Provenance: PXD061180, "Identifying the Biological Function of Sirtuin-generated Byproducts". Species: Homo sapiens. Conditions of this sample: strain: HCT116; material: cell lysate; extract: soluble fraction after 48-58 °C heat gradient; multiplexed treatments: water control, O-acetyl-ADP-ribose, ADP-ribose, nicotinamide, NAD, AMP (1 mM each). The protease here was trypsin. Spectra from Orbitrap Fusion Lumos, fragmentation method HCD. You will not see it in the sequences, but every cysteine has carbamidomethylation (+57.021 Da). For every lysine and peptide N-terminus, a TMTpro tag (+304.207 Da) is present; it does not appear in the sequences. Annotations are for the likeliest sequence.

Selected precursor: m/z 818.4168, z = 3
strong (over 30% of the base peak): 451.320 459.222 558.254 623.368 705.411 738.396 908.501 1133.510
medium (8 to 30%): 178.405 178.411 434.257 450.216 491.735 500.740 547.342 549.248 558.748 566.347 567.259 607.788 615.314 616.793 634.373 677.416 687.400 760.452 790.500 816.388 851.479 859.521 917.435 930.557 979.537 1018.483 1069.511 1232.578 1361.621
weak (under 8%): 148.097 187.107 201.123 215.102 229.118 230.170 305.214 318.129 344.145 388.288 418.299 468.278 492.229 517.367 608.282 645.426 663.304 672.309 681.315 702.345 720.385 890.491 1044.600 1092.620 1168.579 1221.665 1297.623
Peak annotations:
* 451.32 = y1 +K
* 566.35 = y2 +D
* 623.37 = y3 +G
* 738.40 = y4 +D
* 851.48 = y5 +L
* 908.50 = y6 +G
* 979.54 = y7 +A
* 1092.62 = y8 +L
* 1221.67 = y9 +E
* 468.28 = b1 +Y
* 615.31 = b2 +M[+15.9949]
* 702.35 = b3 +S
* 816.39 = b4 +N
* 917.44 = b5 +T
* 1018.48 = b6 +T
* 1133.51 = b7 +D
* 1232.58 = b8 +V
* 1361.62 = b9 +E
* 720.39 = y4-H2O
* 890.49 = y6-H2O
* 1069.51 = b7-CH4SO
* 1168.58 = b8-CH4SO
* 1297.62 = b9-CH4SO
* 187.11 = internal-DV-CO
* 201.12 = internal-VE-CO
* 215.10 = internal-DV
* 229.12 = internal-VE
* 318.13 = internal-TTD
* 344.15 = internal-DVE
* 305.21 = whole tag
First choice: YM[+15.9949]SNTTDVELAGLDGDK (prob. 99%)
Precursor mass error: -0.1 ppm
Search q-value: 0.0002
Taxon: Homo sapiens
Neutral mass: 2452.229 Da
Peptide ends: one end was not made by the enzyme
Residues whose order the peaks leave open: none